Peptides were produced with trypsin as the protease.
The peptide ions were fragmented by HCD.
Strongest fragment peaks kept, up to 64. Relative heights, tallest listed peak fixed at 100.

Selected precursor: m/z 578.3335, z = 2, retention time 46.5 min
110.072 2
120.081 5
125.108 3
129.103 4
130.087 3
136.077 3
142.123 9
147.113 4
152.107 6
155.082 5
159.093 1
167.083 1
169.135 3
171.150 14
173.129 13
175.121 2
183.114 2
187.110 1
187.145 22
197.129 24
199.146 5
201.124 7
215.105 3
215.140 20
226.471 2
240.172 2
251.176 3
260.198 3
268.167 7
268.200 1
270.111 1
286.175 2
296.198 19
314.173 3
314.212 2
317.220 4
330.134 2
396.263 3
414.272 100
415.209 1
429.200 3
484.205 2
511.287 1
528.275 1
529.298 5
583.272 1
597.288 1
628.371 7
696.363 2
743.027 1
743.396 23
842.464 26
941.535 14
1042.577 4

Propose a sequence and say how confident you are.
LTVVDVDPGLK, 99%

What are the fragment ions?
y1-H2O = 129.103 | y1-NH3 = 130.087 | y1 = 147.113 | internal PG = 155.082 | internal VV-CO = 171.150 | internal TV-CO = 173.129 | internal TV-H2O = 183.114 | internal VD-CO = 187.110 | a2 = 187.145 | b2-H2O = 197.129 | internal VV = 199.146 | internal TV = 201.124 | internal VD = 215.105 | b2 = 215.140 | y2 = 260.198 | internal PGL = 268.167 | internal DPG = 270.111 | b3-H2O = 296.198 | internal VVD = 314.173 | b3 = 314.212 | y3 = 317.220 | internal DVD = 330.134 | y4-H2O = 396.263 | y4 = 414.272 | internal VDVD = 429.200 | y5-H2O = 511.287 | y5 = 529.298 | y6 = 628.371 | y7 = 743.396 | y8 = 842.464 | y9 = 941.535 | y10 = 1042.577

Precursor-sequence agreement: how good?
We calculate m/z 578.3346, so the error is -1.9 ppm.

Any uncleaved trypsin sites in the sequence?
No, none.